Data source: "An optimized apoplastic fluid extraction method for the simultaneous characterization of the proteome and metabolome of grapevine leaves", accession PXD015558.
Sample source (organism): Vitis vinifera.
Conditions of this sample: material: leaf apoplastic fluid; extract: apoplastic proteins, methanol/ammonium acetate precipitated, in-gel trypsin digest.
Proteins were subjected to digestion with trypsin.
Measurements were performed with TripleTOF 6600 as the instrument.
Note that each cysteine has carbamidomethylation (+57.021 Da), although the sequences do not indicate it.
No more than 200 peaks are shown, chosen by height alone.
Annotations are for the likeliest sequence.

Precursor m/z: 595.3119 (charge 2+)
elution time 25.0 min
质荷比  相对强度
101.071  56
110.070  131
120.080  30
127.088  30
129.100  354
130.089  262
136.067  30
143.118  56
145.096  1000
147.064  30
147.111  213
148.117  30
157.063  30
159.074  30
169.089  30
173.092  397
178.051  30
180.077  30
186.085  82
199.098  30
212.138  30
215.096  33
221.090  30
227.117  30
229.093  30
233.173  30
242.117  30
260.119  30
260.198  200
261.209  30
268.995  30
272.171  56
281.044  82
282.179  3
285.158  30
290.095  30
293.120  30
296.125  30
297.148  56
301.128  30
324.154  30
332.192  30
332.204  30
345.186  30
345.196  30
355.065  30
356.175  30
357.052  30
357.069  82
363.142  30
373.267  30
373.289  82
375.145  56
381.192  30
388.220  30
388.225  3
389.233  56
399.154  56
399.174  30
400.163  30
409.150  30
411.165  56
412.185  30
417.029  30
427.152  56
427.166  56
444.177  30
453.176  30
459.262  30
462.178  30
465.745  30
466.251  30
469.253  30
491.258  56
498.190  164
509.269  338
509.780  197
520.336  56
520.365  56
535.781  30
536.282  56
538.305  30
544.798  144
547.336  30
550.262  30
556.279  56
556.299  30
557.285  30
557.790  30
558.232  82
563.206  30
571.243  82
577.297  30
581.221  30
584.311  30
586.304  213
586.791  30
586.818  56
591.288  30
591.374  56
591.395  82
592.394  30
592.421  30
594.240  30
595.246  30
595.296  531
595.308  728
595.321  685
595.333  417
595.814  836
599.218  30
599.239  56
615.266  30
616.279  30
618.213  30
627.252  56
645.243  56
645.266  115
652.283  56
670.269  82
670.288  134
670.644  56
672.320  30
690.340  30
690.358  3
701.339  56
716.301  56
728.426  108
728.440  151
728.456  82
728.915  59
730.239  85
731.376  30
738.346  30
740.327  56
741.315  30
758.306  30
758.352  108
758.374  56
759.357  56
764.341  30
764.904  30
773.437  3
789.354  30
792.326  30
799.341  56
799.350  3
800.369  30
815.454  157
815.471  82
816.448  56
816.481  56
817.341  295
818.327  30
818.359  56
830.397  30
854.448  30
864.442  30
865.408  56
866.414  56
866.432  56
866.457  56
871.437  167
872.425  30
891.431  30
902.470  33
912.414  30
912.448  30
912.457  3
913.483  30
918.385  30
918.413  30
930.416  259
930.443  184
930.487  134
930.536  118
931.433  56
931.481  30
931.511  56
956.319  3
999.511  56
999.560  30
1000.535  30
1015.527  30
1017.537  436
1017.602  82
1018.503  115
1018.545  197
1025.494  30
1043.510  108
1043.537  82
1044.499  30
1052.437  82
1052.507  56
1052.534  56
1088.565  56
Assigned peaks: 147.111: y1 +K, 260.198: y2 +L, 373.289: y3 +I, 520.336: y4 +F, 591.395: y5 +A, 728.440: y6 +H, 815.471: y7 +S, 930.487: y8 +D, 465.745: y8++, 1017.537: y9 +S, 509.269: y9++, 1088.565: y10 +A, 544.798: y10++, 173.092: b2 +TA, 260.119: b3 +S, 375.145: b4 +D, 462.178: b5 +S, 599.239: b6 +H, 670.288: b7 +A, 817.341: b8 +F, 930.443: b9 +I, 1043.510: b10 +L, 129.100: y1-H2O, 130.089: y1-NH3, 912.457: y8-H2O, 913.483: y8-NH3, 999.511: y9-H2O, 1000.535: y9-NH3, 535.781: y10-H2O++, 536.282: y10-NH3++, 242.117: b3-H2O, 444.177: b5-H2O, 581.221: b6-H2O, 652.283: b7-H2O, 799.341: b8-H2O, 400.163: b8-H2O++, 912.414: b9-H2O, 1025.494: b10-H2O, 145.096: a2, 571.243: a6, 789.354: a8, 1015.527: a10, 586.304: prec-H2O++, 586.818: prec-NH3++, 595.308: prec++, 159.074: int(AS), 290.095: int(SDS), 332.192: int(AFI), 356.175: int(HAF), 411.165: int(DSHA), 427.152: int(SDSH), 469.253: int(HAFI), 110.070: immonium H, 120.080: immonium F, 148.117: y1 13C, 466.251: y8++ 13C, 592.394: y5 13C, 595.814: prec++ 13C, 816.481: y7 13C, 931.433: b9 13C, 931.481: y8 13C, 1018.545: y9 13C, 1044.499: b10 13C
Possible sequences:
#1 TASDSHAFILK | confident, 99%
Formula: C53H84N14O17
Monoisotopic mass: 1188.6139 Da
Precursor error: -3.9 ppm
Backbone bonds with an ion: 10 of 10
Neutral mass: 1188.609 Da
Residues the ladder does not order: none